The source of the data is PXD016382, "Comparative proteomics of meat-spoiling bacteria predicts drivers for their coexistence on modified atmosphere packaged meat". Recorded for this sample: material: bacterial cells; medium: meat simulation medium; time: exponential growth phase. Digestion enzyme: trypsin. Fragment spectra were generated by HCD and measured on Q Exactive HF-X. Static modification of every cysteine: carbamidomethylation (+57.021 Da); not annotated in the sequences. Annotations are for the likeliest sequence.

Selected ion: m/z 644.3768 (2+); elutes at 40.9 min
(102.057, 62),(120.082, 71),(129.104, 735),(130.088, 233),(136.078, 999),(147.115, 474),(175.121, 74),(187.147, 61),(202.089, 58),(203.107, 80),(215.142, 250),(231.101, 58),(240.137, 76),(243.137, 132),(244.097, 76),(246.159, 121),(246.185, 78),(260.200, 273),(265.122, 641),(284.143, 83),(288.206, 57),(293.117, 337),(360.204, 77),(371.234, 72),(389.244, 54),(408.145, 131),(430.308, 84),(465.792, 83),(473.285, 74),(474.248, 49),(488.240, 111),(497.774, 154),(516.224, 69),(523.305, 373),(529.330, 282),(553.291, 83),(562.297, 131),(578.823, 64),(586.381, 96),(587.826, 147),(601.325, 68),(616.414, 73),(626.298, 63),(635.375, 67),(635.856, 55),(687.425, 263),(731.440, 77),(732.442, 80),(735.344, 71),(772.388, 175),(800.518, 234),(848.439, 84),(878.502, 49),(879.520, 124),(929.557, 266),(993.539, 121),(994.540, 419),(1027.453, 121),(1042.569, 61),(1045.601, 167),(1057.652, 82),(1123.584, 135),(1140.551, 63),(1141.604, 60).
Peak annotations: y9^2 529.33; y8 929.56; y6 687.43; y7 800.52; b4 488.24; y5 586.38; y9 1057.65; a2 203.11; y3 360.20; y1 175.12; y4 473.29; b5 601.33; precursor-H2O^2 635.38; imm(E) 102.06; b2 231.10
Sequences that fit:
  TEKELTLLANR (prob. 90%)
PTMs: none | Precursor error: +15.2 ppm | Explained intensity: 19% | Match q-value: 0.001 | Species: Carnobacterium maltaromaticum | Residues whose order the peaks leave open: T1-E2, A9-N10
Further peaks fit a co-eluting peptide: YEDFDKVELK [z=2] - y1 147.12; y2 260.20; b2 293.12; y3 389.24; b3 408.15; y5 616.41; y6 731.44; y8 993.54